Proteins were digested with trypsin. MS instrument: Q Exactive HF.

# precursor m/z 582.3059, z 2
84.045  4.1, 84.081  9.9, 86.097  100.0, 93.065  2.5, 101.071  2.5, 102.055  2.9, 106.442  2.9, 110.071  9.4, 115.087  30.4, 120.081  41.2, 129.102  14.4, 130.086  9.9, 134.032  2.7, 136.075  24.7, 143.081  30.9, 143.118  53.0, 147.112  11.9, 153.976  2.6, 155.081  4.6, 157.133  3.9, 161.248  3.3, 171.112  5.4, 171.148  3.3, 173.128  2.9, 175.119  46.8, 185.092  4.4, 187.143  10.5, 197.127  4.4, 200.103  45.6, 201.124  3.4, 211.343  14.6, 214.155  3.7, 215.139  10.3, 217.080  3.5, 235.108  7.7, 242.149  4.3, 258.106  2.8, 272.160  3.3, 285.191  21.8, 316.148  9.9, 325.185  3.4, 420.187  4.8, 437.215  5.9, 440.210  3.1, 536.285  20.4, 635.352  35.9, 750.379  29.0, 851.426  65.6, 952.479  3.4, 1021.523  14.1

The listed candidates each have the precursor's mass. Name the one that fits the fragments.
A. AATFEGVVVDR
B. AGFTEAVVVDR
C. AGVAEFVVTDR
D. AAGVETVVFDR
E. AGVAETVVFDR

Option D: AAGVETVVFDR. The number of matched b and y ions is 3 for A, 1 for B, 1 for C, 7 for D and 4 for E.

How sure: confident
Peak annotations:
immonium E-18: 84.045
immonium E: 102.055
a2: 115.087
immonium F: 120.081
b2: 143.081
y1: 175.119
b3: 200.103
y3-17: 420.187
y3: 437.215
y4: 536.285
y5: 635.352
y9: 1021.523